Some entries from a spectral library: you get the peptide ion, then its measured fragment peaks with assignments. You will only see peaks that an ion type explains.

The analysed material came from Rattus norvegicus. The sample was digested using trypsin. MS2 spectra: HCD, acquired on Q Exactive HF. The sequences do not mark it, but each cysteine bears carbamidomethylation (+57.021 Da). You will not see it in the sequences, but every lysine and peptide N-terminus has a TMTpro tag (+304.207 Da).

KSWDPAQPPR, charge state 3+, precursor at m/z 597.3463
peak 158.093 3.72 (y1-NH3)
peak 175.119 16.00 (y1)
peak 255.146 10.17 (y2-NH3)
peak 272.172 2.36 (y2)
peak 297.156 5.18 (int(PAQ))
peak 305.215 15.70 (tag ion)
peak 352.199 25.02 (y3-NH3)
peak 369.225 16.27 (y3)
peak 369.263 3.17 (b1++)
peak 563.332 11.53 (b4++)
peak 648.348 3.34 (y6-NH3)
peak 665.375 100.00 (y6)
Conf.: confident, 99%